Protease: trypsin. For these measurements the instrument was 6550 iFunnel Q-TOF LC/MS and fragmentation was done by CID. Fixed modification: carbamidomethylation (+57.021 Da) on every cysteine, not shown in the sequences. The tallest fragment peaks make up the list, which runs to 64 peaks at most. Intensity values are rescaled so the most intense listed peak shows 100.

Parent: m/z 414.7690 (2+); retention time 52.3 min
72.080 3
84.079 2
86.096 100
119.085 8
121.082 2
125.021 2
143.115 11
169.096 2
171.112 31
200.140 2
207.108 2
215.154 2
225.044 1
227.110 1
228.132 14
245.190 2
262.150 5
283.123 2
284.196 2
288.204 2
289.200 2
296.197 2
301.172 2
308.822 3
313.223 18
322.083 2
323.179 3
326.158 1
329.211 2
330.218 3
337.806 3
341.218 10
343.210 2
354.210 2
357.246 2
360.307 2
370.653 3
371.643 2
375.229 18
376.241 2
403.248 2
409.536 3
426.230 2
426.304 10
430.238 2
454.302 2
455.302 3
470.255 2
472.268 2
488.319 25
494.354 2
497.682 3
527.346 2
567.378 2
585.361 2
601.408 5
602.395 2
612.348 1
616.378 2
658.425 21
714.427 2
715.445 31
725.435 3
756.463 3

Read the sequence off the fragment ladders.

The precursor is at m/z 414.7690, its charge is 2+, and its neutral mass is 827.523 Da.

y ions in order from the C-terminus, measured from water plus a proton (19.018):
y2 262.150: +243.132 = a gap, perhaps D + K, or R + S
y3 375.229: +113.079 = L/I
y4 488.319: +113.090 = L/I
y5 601.408: +113.089 = L/I
y6 658.425: +57.017 = G
y7 715.445: +57.020 = G
The whole peptide (MH+) lies 113.09 above the last y ion, matching L/I

b ions: N-terminus first, starting mass one proton (1.007):
b2 171.112: +170.105 = a gap, perhaps A + V, or G + L/I
b3 228.132: +57.020 = G
b4 341.218: +113.086 = L/I
b5 454.302: +113.084 = L/I
b6 567.378: +113.076 = L/I
From the last b ion to the whole peptide (MH+ - H2O): 243.14 = a gap, perhaps R + S

Combined: LGGLLL[243.132]. These steps give only the mass of each gap. L is written for L/I.

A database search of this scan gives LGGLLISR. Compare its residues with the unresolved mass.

The gap of 243.132 is SR, calculated 243.133.
The whole peptide comes to 827.523 Da, against 827.523 measured.

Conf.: 99%
Fragment matches: 86.096 = imm L/I; 715.445 = y7; 171.112 = b2; 488.319 = y4; 658.425 = y6; 313.223 = a4; 375.229 = y3; 228.132 = b3; 143.115 = a2; 341.218 = b4; 426.304 = a5; 262.150 = y2; 601.408 = y5; 567.378 = b6; 284.196 = internal-GLL; 200.140 = a3; 454.302 = b5